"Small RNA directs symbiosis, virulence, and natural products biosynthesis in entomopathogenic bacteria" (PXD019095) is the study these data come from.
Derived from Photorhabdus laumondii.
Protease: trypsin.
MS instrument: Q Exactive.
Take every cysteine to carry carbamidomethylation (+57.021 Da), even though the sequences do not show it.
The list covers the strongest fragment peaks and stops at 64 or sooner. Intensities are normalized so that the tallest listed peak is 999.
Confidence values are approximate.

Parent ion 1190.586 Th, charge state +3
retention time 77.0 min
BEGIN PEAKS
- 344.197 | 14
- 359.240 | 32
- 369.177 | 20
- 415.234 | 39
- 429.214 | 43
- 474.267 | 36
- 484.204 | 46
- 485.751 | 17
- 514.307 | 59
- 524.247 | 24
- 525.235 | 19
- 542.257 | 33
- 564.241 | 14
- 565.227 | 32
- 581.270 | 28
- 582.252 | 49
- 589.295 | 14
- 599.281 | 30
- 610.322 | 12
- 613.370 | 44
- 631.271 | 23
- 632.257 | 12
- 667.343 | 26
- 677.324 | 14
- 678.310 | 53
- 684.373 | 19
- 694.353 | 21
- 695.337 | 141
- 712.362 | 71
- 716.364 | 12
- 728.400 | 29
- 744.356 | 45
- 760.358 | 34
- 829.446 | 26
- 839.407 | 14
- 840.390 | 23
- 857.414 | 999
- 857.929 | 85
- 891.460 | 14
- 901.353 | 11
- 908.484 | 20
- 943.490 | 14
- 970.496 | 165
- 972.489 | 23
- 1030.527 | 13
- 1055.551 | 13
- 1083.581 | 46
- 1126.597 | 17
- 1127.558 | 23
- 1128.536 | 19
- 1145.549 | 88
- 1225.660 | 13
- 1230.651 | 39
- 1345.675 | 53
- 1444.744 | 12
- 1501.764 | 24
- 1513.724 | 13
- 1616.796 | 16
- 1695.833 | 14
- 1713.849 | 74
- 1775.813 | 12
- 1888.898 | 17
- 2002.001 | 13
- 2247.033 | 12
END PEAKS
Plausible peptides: {"EANNLGIPVFAVVDTNSDPDGVDFIIPGNDDAIR": "99%"}
Mods: none
Elemental formula: C156H241N41O55
Monoisotopic mass: 3568.7322 Da
Bonds covered: 20 of 33
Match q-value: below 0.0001
Taxon: Photorhabdus laumondii
Observed mass: 3568.736 Da
Matched peaks:
- int. PVF, 344.197
- y3, 359.240
- int. PDGV, 369.177
- int. PVFA, 415.234
- y8 2+, 429.214
- y4, 474.267
- int. PDGVD, 484.204
- y9 2+, 485.751
- int. PVFAV, 514.307
- b5-H2O, 524.247
- b5-NH3, 525.235
- b5, 542.257
- b6-H2O, 581.270
- b6-NH3, 582.252
- y5, 589.295
- b6, 599.281
- int. PVFAVV, 613.370
- int. PDGVDF, 631.271
- a7, 684.373
- b7-H2O, 694.353
- b7-NH3, 695.337
- b7, 712.362
- y7, 760.358
- y8-H2O, 839.407
- y8-NH3, 840.390
- y8, 857.414
- b9-NH3, 891.460
- b9, 908.484
- y9, 970.496
- b10, 1055.551
- y10, 1083.581
- b11, 1126.597
- b12, 1225.660
- y11, 1230.651
- y12, 1345.675
- y13, 1444.744
- y14, 1501.764
- y15, 1616.796
- y16-H2O, 1695.833
- y16, 1713.849